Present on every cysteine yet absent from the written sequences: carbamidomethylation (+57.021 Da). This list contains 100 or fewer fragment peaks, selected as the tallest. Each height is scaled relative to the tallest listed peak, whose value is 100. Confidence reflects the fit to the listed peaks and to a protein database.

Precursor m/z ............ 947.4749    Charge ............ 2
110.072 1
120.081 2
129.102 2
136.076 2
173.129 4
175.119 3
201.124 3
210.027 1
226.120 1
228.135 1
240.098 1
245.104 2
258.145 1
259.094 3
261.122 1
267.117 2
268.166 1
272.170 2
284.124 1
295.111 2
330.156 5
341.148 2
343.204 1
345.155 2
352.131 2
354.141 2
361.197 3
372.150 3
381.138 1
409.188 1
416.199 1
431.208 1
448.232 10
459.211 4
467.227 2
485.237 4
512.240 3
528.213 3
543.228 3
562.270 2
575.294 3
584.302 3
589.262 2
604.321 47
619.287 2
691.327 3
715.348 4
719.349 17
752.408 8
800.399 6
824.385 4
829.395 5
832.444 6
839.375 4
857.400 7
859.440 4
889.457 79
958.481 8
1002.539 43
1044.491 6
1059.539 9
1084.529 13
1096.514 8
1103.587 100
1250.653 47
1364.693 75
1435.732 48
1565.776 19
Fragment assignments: 175.119 is y1 +R; 361.197 is y2 +W; 448.232 is y3 +S; 604.321 is y5 +GV; 719.349 is y6 +D; 832.444 is y7 +L; 889.457 is y8 +G; 1002.539 is y9 +L; 1103.587 is y10 +T; 1250.653 is y11 +F; 1364.693 is y12 +N; 1435.732 is y13 +A; 201.124 is b2 +SI; 459.211 is b4 +EE; 431.208 is y3-NH3; 512.240 is b5-H2O; 1044.491 is b10-H2O; 173.129 is a2; 259.094 is EE internal; 120.081 is immonium F
Top candidate: SIEEANFTLGLDGVSWR (confidence 99%)
PTMs: none | Intensity explained: 75% | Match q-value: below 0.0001 | Protein: RNA binding motif-containing protein (BN1205_084980, A0A0F7V4G5) | Residues: 243-259 | Neutral mass: 1892.935 Da | Order not shown by the fragments: S1-I2, G13-V14

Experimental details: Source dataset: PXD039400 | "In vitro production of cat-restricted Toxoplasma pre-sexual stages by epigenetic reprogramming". The study's record names Homo sapiens and Toxoplasma gondii RH. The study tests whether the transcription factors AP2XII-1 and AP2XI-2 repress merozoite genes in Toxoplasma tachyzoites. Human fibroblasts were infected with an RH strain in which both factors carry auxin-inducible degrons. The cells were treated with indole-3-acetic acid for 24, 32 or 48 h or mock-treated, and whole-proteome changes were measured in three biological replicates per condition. Proteins were cut into peptides with trypsin. The peptides were measured on Q Exactive HF.